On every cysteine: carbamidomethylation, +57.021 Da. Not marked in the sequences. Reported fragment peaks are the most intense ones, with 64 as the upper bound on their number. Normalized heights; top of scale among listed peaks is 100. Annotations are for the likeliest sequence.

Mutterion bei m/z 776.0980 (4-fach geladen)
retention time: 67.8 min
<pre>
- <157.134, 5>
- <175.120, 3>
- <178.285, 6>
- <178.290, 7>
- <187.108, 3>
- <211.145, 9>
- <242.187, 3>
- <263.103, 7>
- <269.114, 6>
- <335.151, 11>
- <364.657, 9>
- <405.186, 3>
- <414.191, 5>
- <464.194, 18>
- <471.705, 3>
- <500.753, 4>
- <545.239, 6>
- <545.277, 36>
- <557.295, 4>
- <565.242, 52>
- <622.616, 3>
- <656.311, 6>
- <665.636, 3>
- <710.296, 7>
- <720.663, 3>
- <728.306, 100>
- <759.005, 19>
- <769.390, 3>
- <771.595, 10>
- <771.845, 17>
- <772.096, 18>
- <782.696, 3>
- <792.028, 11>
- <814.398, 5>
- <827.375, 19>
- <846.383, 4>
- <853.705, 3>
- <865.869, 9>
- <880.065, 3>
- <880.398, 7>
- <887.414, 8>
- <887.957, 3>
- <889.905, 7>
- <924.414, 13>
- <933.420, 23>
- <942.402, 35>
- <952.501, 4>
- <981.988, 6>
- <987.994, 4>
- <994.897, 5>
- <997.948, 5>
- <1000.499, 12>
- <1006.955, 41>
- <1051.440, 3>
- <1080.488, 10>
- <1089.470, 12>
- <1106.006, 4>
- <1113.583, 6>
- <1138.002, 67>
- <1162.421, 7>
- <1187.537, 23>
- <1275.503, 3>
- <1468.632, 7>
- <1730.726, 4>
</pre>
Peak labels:
175.120	y1
263.103	int(FD)
335.151	y2
364.657	y5²⁺
405.186	y6-H2O²⁺
414.191	y6²⁺
464.194	y3
471.705	y7²⁺
500.753	b10²⁺
545.239	y8²⁺
545.277	b5
557.295	b11²⁺
565.242	y4
622.616	b17³⁺
710.296	y5-H2O
720.663	b19³⁺
728.306	y5
759.005	b20³⁺
771.595	p-H2O⁴⁺
771.845	p-NH3⁴⁺
772.096	p-NH3⁴⁺+i
792.028	b21³⁺
827.375	y6
846.383	b22³⁺
880.065	b23³⁺
880.398	b23³⁺+i
887.414	b9
889.905	b16²⁺
924.414	b17-H2O²⁺
933.420	b17²⁺
942.402	y7
994.897	y15²⁺
997.948	b18-H2O²⁺
1000.499	b10
1006.955	b18²⁺
1051.440	y16²⁺
1080.488	b19²⁺
1089.470	y8
1113.583	b11
1138.002	b20²⁺
1187.537	b21²⁺
Top candidate: KDAMVPMGGLLCM(+15.99)KDDSFFDVYTECR (confidence 99%)
PTMs: oxidation on M13
Matched intensity: 85%
Backbone bonds with an ion: 14 of 25
From protein: Tryptophanase (tnaA, Q8XB34)
Location: 270-295
Organism: Escherichia coli
Precursor neutral mass: 3100.363 Da
Residues the ladder does not order: K1-V5, P6-G9, C12-D16

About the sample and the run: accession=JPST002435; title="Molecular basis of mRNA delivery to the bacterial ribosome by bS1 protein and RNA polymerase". Taxonomy: Escherichia coli. Sample conditions: fraction: peptide SEC fraction 7. Peptides were generated by digestion with trypsin. The instrument was Orbitrap Fusion Lumos, and the fragmentation method was HCD.